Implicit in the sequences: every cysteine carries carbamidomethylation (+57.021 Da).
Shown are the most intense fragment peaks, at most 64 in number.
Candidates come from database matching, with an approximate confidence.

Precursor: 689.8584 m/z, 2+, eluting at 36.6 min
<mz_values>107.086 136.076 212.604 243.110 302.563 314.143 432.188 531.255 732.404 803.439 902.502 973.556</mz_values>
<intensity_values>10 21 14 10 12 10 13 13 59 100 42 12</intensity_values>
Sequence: YAGNAVAGAAGTTVR [probable, 90%]
Modifications: none
Elemental formula: C58H95N19O20
Calculated mass: 1377.7001 Da
Intensity explained: 81%
Observed mass: 1377.702 Da
Order not fixed by the main ion series: Y1-N4, G8-R15
Annotated peaks: {"immonium Y": 136.076, "int(AGN)": 243.110, "int(AGNA)": 314.143, "y(8)": 732.404, "y(9)": 803.439, "y(10)": 902.502, "y(11)": 973.556}

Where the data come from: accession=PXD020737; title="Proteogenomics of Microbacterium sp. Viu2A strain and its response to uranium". Organism of origin: Microbacterium sp. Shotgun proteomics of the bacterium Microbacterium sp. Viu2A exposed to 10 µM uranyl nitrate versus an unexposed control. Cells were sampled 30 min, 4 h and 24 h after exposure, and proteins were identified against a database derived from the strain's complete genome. Sample details: strain: Viu2A. The digest was prepared with trypsin. The peptides were measured on Q Exactive HF.